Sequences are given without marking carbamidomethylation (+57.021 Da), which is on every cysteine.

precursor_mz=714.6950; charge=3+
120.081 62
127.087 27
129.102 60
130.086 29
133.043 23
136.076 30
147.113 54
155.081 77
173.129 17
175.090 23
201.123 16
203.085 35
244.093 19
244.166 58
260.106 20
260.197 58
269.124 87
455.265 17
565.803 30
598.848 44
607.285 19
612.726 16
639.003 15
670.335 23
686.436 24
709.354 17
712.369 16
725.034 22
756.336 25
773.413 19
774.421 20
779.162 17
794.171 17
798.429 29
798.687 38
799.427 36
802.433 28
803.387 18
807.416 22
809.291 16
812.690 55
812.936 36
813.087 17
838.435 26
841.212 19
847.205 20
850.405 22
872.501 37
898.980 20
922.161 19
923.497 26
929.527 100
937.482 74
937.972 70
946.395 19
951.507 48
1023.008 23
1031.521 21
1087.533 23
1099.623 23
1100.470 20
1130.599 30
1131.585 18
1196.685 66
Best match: PGNPYSSNEPGIGPLMRDIK, firm
PTMs: none | Elemental formula: C93H148N26O30S | Theoretical neutral mass: 2141.0575 Da | Precursor error: +2.6 ppm | Explained intensity: 43% | Cleavages seen: 11 of 19 | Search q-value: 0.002 | Termini: one end was not made by the enzyme | Residues whose order the peaks leave open: P4-Y5, S6-E9, P14-D18
Fragment assignments:
mz,ion
127.087,a2
129.102,y1-H2O
130.086,y1-NH3
136.076,imm(Y)
147.113,y1
155.081,b2
260.197,y2
269.124,b3
598.848,y11++
798.429,y15-H2O++
807.416,y15++
872.501,y7
929.527,y8
937.482,y17++
946.395,b9
1023.008,y19++
1099.623,y10
1100.470,b11
1196.685,y11

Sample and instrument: The proteins underwent trypsin digestion. Run on Orbitrap Exploris 480, fragmented with HCD.